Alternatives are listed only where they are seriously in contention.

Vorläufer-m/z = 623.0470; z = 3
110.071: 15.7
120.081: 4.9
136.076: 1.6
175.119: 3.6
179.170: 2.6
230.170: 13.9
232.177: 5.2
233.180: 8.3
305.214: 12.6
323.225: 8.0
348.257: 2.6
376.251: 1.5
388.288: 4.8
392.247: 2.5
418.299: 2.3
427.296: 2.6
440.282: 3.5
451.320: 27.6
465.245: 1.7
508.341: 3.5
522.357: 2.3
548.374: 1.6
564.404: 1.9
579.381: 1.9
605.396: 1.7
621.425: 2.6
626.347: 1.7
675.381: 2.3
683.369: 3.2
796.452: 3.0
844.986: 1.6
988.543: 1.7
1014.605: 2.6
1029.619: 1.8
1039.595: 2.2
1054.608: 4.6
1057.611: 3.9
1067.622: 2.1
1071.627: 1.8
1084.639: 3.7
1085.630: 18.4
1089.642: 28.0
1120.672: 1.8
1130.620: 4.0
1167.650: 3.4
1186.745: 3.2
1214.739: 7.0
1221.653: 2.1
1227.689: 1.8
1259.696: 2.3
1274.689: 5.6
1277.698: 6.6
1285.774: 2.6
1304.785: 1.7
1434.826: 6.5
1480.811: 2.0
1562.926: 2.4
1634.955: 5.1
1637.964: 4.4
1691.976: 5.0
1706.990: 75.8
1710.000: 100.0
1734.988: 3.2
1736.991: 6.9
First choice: [TMTpro]-K[TMTpro]AAALEAMK[TMTpro] + a sodium ion in place of a proton (+21.982 Da) (site open)
Probability: 0.40
Other contenders: nothing close
Measured neutral mass: 1866.119 Da
Matched peaks: 305.214 -> cleaved tag | 451.320 -> y1 | 988.543 -> y6 | 1130.620 -> y8 | 1186.745 -> a6 | 1214.739 -> b6 | 1285.774 -> b7

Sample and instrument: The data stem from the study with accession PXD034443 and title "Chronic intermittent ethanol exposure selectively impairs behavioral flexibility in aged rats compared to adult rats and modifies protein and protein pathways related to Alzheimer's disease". The sample is from Rattus norvegicus. Sample conditions: material: hippocampus; time: aged (70 weeks old at start); tmt mix: ethanol gavage and water gavage rats; fraction: 15. The digest was prepared with trypsin. Source instrument: Q Exactive HF.